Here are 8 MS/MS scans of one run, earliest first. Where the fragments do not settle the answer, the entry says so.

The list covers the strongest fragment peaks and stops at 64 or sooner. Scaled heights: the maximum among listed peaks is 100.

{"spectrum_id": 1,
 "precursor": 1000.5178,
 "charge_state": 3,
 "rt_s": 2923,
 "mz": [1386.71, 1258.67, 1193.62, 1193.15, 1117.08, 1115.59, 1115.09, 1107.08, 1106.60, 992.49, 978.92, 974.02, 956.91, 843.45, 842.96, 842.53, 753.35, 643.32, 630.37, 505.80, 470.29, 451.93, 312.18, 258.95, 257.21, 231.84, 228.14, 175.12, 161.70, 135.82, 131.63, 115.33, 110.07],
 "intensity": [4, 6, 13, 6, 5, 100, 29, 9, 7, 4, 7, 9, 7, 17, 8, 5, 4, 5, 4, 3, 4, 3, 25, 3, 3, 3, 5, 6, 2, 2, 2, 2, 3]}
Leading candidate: LNEQEGVPSVFNPPPSRPLQVN[+0.9840]TADHR (confidence 25%) or LNEQEGVPSVFN[+0.9840]PPPSRPLQVNTADHR (confidence 15%) or LNEQEGVPSVFNPPPSRPLQ[+0.9840]VNTADHR (confidence 10%)
The doubt is over which residue is modified.
Matched peaks (top candidate): 110.07 (immonium H), 175.12 (y1), 228.14 (b2), 312.18 (y2), 753.35 (b7-17), 843.45 (y15^2), 974.02 (y17^2), 1107.08 (y20-17^2), 1115.59 (y20^2), 1193.62 (y22^2), 1386.71 (y25^2)

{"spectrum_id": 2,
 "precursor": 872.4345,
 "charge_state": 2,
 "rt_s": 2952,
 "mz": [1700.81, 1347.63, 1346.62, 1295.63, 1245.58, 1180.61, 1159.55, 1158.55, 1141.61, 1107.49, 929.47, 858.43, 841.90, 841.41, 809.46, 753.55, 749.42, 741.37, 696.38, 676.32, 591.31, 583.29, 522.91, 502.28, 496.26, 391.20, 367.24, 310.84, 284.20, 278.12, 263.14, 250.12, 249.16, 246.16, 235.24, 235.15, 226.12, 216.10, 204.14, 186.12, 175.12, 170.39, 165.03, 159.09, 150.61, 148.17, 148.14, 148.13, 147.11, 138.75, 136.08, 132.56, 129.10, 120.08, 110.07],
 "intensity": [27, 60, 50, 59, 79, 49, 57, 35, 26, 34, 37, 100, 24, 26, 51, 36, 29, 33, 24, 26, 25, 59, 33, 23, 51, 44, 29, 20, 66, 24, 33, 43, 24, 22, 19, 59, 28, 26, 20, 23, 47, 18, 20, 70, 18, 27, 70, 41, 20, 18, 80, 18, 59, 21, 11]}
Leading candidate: VYWDN[+0.9840]GAQIISPHDK (confidence 80%) or VYWDNGAQ[+0.9840]IISPHDK (confidence 10%)
The doubt is over which residue is modified.
Matched peaks (top candidate): 110.07 (immonium H), 129.10 (y1-18), 136.08 (immonium Y), 147.11 (y1), 159.09 (immonium W), 235.15 (a2), 263.14 (b2), 496.26 (y4), 583.29 (y5), 696.38 (y6), 741.37 (y13^2), 809.46 (y7), 1180.61 (y11), 1295.63 (y12)

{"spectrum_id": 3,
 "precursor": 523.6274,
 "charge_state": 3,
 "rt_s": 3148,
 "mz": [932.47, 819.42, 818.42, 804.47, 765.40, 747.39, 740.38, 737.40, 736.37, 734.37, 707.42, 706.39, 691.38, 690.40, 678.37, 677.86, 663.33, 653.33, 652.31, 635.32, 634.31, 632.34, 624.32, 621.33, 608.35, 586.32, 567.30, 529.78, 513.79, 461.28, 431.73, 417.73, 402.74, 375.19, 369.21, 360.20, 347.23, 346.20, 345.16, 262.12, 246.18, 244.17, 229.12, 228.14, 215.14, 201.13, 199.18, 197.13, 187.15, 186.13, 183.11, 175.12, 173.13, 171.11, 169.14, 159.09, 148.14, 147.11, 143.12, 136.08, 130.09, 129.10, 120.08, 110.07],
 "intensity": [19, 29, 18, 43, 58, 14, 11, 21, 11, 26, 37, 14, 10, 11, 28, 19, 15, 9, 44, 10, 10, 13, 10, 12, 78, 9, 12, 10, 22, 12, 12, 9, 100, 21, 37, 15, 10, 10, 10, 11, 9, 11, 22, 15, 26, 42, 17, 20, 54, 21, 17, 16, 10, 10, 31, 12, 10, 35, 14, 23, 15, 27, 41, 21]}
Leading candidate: GGQ[+0.9840]THLGLPVFNTVK (confidence 85%)
Matched peaks: 110.07 (immonium H), 120.08 (immonium F), 129.10 (y1-18), 130.09 (y1-17), 147.11 (y1), 246.18 (y2), 347.23 (y3), 402.74 (y7^2), 431.73 (b9^2), 461.28 (y4), 608.35 (y5), 634.31 (b7-18), 652.31 (b7), 690.40 (y6-17), 707.42 (y6), 737.40 (a8), 747.39 (b8-18), 765.40 (b8), 804.47 (y7)

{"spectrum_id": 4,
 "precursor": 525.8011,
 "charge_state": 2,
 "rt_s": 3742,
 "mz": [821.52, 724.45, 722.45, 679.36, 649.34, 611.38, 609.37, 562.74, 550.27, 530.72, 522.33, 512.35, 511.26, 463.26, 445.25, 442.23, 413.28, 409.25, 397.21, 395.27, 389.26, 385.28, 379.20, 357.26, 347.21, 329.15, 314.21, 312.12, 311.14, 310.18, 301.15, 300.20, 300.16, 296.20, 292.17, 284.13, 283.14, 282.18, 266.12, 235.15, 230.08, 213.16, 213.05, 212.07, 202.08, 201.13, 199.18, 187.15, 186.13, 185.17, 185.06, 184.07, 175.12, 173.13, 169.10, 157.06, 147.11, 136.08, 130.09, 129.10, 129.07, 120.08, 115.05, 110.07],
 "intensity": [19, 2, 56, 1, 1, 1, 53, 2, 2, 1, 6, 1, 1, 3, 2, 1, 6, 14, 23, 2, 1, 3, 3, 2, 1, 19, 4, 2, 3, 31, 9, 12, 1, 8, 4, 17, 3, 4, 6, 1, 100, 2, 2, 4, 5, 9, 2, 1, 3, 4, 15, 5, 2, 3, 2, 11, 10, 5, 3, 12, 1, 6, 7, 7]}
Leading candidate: NN[+0.9840]VLVLYSK (confidence 55%) or N[+0.9840]NVLVLYSK (confidence 40%)
The doubt is over which residue is modified.
Matched peaks (top candidate): 129.10 (y1-18), 130.09 (y1-17), 136.08 (immonium Y), 147.11 (y1), 185.17 (int. VL-28), 202.08 (a2), 212.07 (b2-18), 213.05 (b2-17), 213.16 (int. VL), 230.08 (b2), 301.15 (a3), 311.14 (b3-18), 312.12 (b3-17), 329.15 (b3), 379.20 (y3-18), 397.21 (y3), 442.23 (b4), 463.26 (int. VLYS), 609.37 (y5), 722.45 (y6), 821.52 (y7)

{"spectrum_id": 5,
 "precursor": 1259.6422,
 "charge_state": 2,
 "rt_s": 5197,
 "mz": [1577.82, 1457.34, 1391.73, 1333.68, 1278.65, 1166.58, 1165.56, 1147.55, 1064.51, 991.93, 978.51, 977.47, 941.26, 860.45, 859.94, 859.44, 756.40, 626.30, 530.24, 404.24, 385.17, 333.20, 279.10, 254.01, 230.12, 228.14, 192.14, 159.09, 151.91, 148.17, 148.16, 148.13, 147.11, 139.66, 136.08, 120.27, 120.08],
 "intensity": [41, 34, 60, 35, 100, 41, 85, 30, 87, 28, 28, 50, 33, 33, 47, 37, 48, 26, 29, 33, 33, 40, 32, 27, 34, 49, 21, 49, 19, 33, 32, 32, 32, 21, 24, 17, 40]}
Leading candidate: GAEARINTQWLLTSGTTEANAWK (confidence 90%)
Matched peaks: 147.11 (y1), 159.09 (immonium W), 228.14 (int. IN), 230.12 (a3), 333.20 (y2), 404.24 (y3), 530.24 (int. NTQW), 977.47 (y9), 1064.51 (y10), 1147.55 (y11-18), 1165.56 (y11), 1278.65 (y12), 1391.73 (y13), 1577.82 (y14)

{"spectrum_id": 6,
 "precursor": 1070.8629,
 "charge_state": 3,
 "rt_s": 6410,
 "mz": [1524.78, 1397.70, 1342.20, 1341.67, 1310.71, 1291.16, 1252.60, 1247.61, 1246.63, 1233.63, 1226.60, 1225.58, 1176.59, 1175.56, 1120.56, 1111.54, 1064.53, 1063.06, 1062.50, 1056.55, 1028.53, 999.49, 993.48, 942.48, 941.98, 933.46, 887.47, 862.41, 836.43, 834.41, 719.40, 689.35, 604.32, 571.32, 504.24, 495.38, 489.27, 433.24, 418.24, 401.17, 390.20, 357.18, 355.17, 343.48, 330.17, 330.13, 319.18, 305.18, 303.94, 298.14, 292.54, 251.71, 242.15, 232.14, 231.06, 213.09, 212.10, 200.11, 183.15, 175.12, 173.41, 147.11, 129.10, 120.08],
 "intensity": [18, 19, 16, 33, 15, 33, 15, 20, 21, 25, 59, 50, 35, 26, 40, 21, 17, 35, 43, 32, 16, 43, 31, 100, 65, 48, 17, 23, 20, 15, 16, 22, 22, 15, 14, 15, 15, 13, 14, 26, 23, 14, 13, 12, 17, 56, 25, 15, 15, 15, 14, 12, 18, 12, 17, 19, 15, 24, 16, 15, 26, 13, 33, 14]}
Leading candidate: DDVAQTDLLQ[+0.9840]IDPNFGSKEDFDSLLQSAK (confidence 75%) or DDVAQTDLLQIDPN[+0.9840]FGSKEDFDSLLQSAK (confidence 5%)
The doubt is over which residue is modified.
Matched peaks (top candidate): 120.08 (immonium F), 129.10 (y1-18), 147.11 (y1), 231.06 (b2), 305.18 (y3), 330.13 (b3), 330.17 (int. TDL), 401.17 (b4), 433.24 (y4), 836.43 (y15^2), 933.46 (y17-17^2), 941.98 (y17^2), 942.48 (y17^2 M+1), 999.49 (y18^2), 1111.54 (y20-18^2), 1120.56 (y20^2), 1175.56 (b21^2), 1233.63 (y22^2), 1252.60 (y11), 1291.16 (y23^2), 1341.67 (y24^2), 1524.78 (y14)

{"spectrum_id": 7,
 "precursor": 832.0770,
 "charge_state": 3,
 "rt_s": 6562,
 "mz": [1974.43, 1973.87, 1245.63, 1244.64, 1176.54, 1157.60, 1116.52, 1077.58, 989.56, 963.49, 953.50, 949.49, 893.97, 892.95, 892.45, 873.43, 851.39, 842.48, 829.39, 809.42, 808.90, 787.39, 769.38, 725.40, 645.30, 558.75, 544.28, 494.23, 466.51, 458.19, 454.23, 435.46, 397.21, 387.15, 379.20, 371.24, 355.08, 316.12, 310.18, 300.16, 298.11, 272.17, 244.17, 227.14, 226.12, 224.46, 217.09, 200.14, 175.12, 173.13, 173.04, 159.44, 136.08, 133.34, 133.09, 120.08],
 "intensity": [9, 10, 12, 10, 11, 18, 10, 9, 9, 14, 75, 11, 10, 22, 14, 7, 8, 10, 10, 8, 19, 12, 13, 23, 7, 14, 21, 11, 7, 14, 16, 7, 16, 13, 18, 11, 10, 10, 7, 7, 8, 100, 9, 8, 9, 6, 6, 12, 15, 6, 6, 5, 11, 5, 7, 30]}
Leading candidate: QTEVETVM[+15.9949]SEVSGFPMPQLDPR selected as M+1 (confidence 90%)
Matched peaks: 120.08 (immonium F), 175.12 (y1), 272.17 (y2), 454.23 (int. PQLD), 725.40 (y6), 769.38 (b7-18), 787.39 (b7), 953.50 (y8), 1157.60 (y10)

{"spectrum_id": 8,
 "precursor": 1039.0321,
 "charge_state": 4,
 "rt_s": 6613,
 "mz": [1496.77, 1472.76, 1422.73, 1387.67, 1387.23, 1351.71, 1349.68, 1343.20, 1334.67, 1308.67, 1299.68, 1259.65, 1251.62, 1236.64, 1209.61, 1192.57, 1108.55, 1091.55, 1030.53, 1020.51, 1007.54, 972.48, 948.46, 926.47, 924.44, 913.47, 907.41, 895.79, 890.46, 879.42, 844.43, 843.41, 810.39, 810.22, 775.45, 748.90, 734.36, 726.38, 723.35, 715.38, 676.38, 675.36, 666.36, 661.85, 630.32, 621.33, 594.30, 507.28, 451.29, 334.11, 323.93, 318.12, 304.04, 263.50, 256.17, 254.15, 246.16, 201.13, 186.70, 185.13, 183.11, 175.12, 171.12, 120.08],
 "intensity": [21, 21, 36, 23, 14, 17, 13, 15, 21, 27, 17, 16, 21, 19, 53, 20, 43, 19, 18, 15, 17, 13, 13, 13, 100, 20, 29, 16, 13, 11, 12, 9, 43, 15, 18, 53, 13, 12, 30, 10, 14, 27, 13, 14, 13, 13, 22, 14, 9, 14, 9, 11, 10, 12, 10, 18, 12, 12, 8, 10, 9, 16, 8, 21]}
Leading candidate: AALPSHVVTMLDNFPTNLHPMSQLSAAVTALNSESNFAR selected as M+1 (confidence 65%) or AALPSHVVTMLDNFPTN[+0.9840]LHPMSQLSAAVTALNSESNFAR (confidence 20%)
The extra dalton could be deamidation or an isotope peak.
Matched peaks (top candidate): 120.08 (immonium F), 171.12 (int. AV), 175.12 (y1), 183.11 (int. VT-18), 185.13 (int. AL), 201.13 (int. VT), 246.16 (y2), 256.17 (b3), 507.28 (y4), 594.30 (y5), 666.36 (b13-18^2), 675.36 (b13^2), 676.38 (b7), 723.35 (y6), 748.90 (b14^2), 775.45 (b8), 810.39 (y7), 907.41 (y8-17), 924.44 (y8), 1007.54 (b10), 1020.51 (y9-17), 1108.55 (y10), 1192.57 (y11-17), 1209.61 (y11), 1251.62 (b23^2), 1299.68 (y36^3), 1308.67 (y12), 1343.20 (b25-17^2), 1349.68 (b13), 1351.71 (b25^2), 1387.23 (b26^2), 1422.73 (b27^2), 1496.77 (b14)

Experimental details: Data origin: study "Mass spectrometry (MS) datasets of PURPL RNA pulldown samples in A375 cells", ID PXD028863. Taxon: Homo sapiens. Sample details: strain: A375; material: cell lysate; treatment: RNA pulldown bait PURPL RNA; extract: RNA pulldown, in-gel trypsin digest. The proteins had been digested by trypsin. Mass spectrometer Orbitrap Fusion, fragmentation HCD.